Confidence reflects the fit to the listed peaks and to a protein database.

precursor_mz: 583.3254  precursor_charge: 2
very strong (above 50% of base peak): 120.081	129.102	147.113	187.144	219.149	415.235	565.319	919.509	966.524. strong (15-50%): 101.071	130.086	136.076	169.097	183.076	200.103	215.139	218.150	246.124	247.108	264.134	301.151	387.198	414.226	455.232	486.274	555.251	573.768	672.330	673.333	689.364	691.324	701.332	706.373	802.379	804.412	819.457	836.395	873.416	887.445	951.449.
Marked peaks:
  147.113 y1+
  966.524 y8+
  706.373 b6+
  819.457 b7+
  129.102 y1-H2O+
  130.086 y1-NH3+
  689.364 b6-NH3+
  136.076 immonium Y
Match: KAEYLTLAEK
Posterior probability: 0.90
Molecular formula: C53H88N12O17; Monoisotopic mass: 1164.6390 Da; Precursor mass error: -2.4 ppm; Bond coverage: 4 of 9; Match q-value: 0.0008

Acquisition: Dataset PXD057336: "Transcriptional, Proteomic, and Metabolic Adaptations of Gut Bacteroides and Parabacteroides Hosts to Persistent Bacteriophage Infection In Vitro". Proteins were subjected to digestion with trypsin. Tandem mass spectra were obtained on Orbitrap Exploris 480 by means of HCD fragmentation.